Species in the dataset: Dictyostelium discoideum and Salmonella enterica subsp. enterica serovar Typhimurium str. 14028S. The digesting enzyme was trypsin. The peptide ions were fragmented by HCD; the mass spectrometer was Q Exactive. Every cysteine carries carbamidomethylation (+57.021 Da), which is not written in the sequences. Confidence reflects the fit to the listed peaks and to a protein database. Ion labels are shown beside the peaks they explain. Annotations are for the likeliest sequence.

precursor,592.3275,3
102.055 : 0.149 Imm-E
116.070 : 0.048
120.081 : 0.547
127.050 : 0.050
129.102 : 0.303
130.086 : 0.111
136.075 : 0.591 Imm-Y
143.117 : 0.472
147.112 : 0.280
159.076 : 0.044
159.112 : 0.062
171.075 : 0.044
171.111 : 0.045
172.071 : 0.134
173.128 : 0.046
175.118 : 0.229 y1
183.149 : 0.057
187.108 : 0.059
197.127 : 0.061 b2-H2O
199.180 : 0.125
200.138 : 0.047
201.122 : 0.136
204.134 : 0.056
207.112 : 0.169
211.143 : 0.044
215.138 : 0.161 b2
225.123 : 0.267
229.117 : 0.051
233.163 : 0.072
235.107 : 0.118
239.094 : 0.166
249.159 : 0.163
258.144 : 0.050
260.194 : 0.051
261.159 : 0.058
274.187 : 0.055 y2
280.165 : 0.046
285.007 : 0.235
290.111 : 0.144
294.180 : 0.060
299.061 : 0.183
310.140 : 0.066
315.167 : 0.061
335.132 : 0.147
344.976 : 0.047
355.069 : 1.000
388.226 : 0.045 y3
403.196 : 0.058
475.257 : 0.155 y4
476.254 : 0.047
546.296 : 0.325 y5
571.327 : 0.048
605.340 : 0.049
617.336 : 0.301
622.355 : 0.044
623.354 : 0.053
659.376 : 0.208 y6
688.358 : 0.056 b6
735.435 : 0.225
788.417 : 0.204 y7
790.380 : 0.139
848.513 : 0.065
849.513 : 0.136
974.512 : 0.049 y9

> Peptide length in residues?
Length: 16 residues.

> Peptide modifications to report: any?
None.

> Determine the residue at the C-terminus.
That is arginine (R).

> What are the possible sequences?
ITNVYPLSVELASNVR
Confidence: near certain
Runners-up: none